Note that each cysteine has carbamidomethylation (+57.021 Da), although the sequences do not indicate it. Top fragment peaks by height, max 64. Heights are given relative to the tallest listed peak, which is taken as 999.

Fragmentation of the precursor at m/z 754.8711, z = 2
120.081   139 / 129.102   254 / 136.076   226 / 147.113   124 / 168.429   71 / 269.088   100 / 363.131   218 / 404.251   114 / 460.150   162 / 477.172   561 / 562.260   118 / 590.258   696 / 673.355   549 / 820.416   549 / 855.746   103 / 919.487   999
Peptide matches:
#1 [Formyl]-YGNNIVFGPDKEK	good, 90%
Mods: formylation on the N-terminus | Precursor error: -2.0 ppm | Intensity explained: 94% | Bonds covered: 7 of 12 | Species: Flavobacterium johnsoniae | Observed mass: 1507.728 Da | Order taken from the database: Y1-N3, G8-D10, K11-E12
Ions assigned:
120.081: immonium F
129.102: y1-H2O
136.076: immonium Y
147.113: y1
363.131: b3
404.251: y3
460.150: b4-NH3
477.172: b4
562.260: a5
590.258: b5
673.355: y6
820.416: y7
919.487: y8

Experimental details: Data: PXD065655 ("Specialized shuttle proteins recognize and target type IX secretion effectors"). Source species: Flavobacterium johnsoniae. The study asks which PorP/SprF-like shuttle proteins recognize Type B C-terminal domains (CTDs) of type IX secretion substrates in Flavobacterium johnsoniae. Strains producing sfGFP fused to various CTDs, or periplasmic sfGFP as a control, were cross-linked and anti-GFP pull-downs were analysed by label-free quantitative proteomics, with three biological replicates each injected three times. Sample details: strain: CJ1827 (streptomycin-resistant derivative of ATCC 17061); material: cell lysate; medium: Casitone Yeast Extract (CYE); extract: anti-GFP co-immunoprecipitation after DSSO cross-linking. enzyme=trypsin. Measurements were performed with Q Exactive Plus as the instrument. The peak lists were processed by MaxQuant, which moves fragments of known charge to their 1+ m/z.